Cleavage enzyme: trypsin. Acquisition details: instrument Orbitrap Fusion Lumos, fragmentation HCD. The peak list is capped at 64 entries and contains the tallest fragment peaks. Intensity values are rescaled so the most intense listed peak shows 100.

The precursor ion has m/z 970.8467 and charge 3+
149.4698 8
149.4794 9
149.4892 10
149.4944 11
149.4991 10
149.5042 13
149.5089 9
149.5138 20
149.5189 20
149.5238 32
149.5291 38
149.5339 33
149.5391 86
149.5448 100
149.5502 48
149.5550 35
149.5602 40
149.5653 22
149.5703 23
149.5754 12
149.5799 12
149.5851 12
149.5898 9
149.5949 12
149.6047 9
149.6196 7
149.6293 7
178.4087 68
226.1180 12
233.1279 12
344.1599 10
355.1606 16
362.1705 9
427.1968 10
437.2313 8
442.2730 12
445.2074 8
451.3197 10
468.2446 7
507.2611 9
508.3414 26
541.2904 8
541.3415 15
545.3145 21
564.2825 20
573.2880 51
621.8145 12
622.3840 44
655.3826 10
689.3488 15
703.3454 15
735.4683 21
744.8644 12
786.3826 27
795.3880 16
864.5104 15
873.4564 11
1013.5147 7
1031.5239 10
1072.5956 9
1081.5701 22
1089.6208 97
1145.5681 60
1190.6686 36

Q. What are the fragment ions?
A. 451.3197 -> y1+, 508.3414 -> y2+, 622.3840 -> y3+, 735.4683 -> y4+, 864.5104 -> y5+, 1089.6208 -> y7+, 545.3145 -> y7++, 1190.6686 -> y8+, 442.2730 -> b1+, 541.3415 -> b2+, 655.3826 -> b3+, 873.4564 -> b5+, 437.2313 -> b5++, 1031.5239 -> b7+, 1145.5681 -> b8+, 573.2880 -> b8++, 621.8145 -> b9++, 703.3454 -> b10++, 1072.5956 -> y7-NH3+, 1013.5147 -> b7-H2O+, 507.2611 -> b7-H2O++, 1081.5701 -> b8-CH4SO+, 564.2825 -> b8-H2O++, 744.8644 -> b11-H2O++, 795.3880 -> b12-H2O++, 344.1599 -> int(PYT-H2O), 355.1606 -> int(PQE), 362.1705 -> int(PYT), 468.2446 -> int(PQEI)

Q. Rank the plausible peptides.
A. [TMTpro]-HVNM[Oxidation]AGTNPYTTITPQEINGK[TMTpro], probability 99%

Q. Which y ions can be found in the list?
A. y1, y2, y3, y4, y5, y7 and y8.

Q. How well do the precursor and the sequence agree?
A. The mass error is -0.7 ppm, as the calculated m/z is 970.8474.

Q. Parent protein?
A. Alpha-actinin-1 (ACTN1, P12814), residues 583 to 603.